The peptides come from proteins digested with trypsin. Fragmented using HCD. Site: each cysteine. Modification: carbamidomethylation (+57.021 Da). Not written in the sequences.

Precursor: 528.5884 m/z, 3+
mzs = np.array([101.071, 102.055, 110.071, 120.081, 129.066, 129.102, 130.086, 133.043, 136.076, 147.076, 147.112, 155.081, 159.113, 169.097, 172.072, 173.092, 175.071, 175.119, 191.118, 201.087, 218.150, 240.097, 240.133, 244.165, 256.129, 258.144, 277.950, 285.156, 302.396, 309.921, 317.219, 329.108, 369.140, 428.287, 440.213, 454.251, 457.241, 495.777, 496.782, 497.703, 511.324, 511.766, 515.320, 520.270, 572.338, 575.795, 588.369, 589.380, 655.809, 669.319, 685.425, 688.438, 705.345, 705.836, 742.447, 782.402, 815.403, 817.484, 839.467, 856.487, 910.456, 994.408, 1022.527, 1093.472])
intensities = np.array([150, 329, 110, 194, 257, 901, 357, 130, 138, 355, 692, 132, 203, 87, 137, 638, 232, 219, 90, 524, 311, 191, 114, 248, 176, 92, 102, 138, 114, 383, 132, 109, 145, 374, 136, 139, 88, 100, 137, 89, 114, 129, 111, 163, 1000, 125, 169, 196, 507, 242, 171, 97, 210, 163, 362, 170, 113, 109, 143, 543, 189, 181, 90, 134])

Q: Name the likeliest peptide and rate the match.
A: {"SSVCQN[Deamidated]GRDYVVAK": 0.98}

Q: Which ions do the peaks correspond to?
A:
129.10  y1-H2O
147.11  y1
655.81  y11²⁺
130.09  y1-NH3
147.08  a2
218.15  y2
175.07  b2
705.35  y12²⁺
159.11  y3²⁺
256.13  b3-H2O
705.84  y12²⁺+i
101.07  imm. Q
454.25  y8²⁺
136.08  imm. Y
317.22  y3
133.04  imm. C(cam)
511.77  y9²⁺
575.80  y10²⁺
1022.53  y9

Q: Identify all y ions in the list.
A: y1, y2, y3, y8, y9, y10, y11 and y12.

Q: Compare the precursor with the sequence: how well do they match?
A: Taking 528.5876 as the calculated m/z, the error equals +1.5 ppm.